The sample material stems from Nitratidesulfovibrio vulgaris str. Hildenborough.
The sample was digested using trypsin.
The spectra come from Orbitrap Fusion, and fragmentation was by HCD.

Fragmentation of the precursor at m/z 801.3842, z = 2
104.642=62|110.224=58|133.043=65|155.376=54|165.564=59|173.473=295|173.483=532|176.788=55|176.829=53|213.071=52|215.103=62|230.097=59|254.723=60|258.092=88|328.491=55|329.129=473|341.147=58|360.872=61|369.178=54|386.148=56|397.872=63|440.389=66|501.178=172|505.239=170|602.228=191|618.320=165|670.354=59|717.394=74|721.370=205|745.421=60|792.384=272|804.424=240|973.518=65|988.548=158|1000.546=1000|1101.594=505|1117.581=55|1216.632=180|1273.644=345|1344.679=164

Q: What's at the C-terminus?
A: Arginine, symbol R.

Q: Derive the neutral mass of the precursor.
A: With 1.00728 as the proton mass, (m/z − 1.00728) × 2 = 1600.754 Da.

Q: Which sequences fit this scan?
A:
1. C[Carbamidomethyl]PAGDTPVSVISGGER [99%]

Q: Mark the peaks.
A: 133.043 is a1 | 230.097 is a2 | 258.092 is b2 | 329.129 is b3 | 341.147 is int(PAGD) | 386.148 is b4 | 501.178 is b5 | 505.239 is y5 | 602.228 is b6 | 618.320 is y6 | 717.394 is y7 | 721.370 is y15(2+) | 792.384 is precursor-H2O(2+) | 804.424 is y8 | 1000.546 is y10 | 1101.594 is y11 | 1216.632 is y12 | 1273.644 is y13 | 1344.679 is y14

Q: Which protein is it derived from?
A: Energy-dependent translational throttle protein EttA (ettA, Q728L7), residues 158 to 173.